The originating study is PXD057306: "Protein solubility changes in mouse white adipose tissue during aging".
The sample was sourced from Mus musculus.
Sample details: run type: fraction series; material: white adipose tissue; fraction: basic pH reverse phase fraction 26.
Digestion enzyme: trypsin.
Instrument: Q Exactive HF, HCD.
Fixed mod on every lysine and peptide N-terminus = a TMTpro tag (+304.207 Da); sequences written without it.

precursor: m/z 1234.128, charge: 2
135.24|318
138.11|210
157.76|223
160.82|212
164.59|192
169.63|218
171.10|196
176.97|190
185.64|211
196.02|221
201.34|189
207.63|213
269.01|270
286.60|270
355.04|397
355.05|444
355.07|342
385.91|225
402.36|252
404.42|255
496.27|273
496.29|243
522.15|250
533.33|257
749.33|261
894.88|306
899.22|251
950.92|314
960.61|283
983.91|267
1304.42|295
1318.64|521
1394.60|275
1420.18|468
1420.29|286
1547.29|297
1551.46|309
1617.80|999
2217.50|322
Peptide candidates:
- LDTTDGIEGGPPFLPESFDR	0.60
Precursor neutral mass: 2466.241 Da
Marked peaks: 533.33 -> b2, 1318.64 -> y12, 1617.80 -> y15